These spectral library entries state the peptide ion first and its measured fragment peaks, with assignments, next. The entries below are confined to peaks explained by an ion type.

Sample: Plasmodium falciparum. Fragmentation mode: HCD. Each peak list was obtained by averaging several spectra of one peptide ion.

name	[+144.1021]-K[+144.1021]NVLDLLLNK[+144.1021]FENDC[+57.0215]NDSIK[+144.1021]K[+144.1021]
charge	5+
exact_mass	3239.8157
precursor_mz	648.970
[145.108, 1121] [intact tag],[201.123, 503] [int SI],[209.158, 386] [b1 2+],[228.134, 485] [int LN],[229.118, 665] [int LD],[266.179, 1447] [b2 2+],[291.215, 3459] [y1],[315.713, 2754] [b3 2+]
[372.256, 1035] [b4 2+],[382.268, 4758] [y4 2+],[387.247, 486] [int NK[+144.1021]],[429.768, 10000] [b5 2+],[496.804, 431] [y6 2+],[531.350, 845] [b2],[542.852, 781] [b7 2+],[563.415, 1219] [y2]
[576.818, 1770] [y7 2+],[602.425, 358] [a3],[630.418, 642] [b3],[644.008, 571] [y12 3+],[645.366, 442] [prec-H2O 5+],[645.565, 1194] [prec-NH3 5+],[645.767, 586] [prec-NH3 5+ 13C],[645.969, 603] [prec-NH3 5+ 13C2]
[646.166, 424] [prec-NH3 5+ 13C3],[682.023, 913] [y13 3+],[691.351, 756] [y9 2+],[719.717, 1558] [y14 3+],[757.412, 1118] [y15 3+],[763.529, 756] [y4],[795.105, 1002] [y16 3+],[829.410, 542] [y11 2+]
[833.448, 1232] [y17 3+],[858.528, 1157] [b5],[871.143, 702] [y18 3+],[971.615, 486] [b6],[1022.532, 361] [y13 2+]
$$$$
Certainty: very strong

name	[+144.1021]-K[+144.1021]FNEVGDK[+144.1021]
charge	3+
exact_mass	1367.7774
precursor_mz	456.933
[145.109, 7661] [intact tag],[209.157, 1599] [b1 2+],[282.692, 597] [b2 2+],[291.216, 10000] [y1],[339.714, 6377] [b3 2+],[340.211, 2286] [b3 2+ 13C],[395.722, 951] [b4-NH3 2+],[404.236, 5454] [b4 2+]
[406.243, 936] [y2],[450.931, 632] [prec-H2O 3+],[451.263, 1285] [prec-NH3 3+],[453.771, 1125] [b5 2+],[463.266, 6958] [y3],[539.796, 778] [b7 2+],[562.335, 2163] [y4],[673.367, 726] [y5-H2O]
[678.421, 1124] [b3],[691.376, 662] [y5],[779.466, 662] [a4],[807.466, 933] [b4]
$$$$
Certainty: very strong

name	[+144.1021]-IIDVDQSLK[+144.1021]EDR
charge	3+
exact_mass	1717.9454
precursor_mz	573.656
[145.109, 10000] [intact tag],[158.093, 987] [y1-NH3],[175.120, 8521] [y1],[187.109, 1350] [int DV-CO],[201.124, 750] [int SL],[215.104, 739] [int DV],[216.098, 488] [int QS],[229.120, 1181] [int ID]
[230.199, 1729] [a1],[244.094, 744] [int DQ],[258.194, 2981] [b1],[273.121, 492] [y2-NH3],[290.148, 3333] [y2],[371.280, 878] [b2],[402.249, 790] [int K[+144.1021]E],[402.741, 482] [y5 2+]
[419.191, 645] [y3],[446.257, 687] [y6 2+],[486.307, 4094] [b3],[501.282, 1245] [y7-H2O 2+],[501.775, 2830] [y7-NH3 2+],[510.287, 2776] [y7 2+],[517.277, 573] [int K[+144.1021]ED],[567.801, 681] [y8 2+]
[585.378, 821] [b4],[617.336, 1642] [y9 2+],[674.849, 1031] [y10 2+],[691.390, 742] [y4],[700.405, 1340] [b5],[731.390, 1259] [y11 2+],[804.475, 553] [y5],[891.508, 835] [y6]
[1134.594, 632] [y8]
$$$$
Certainty: very strong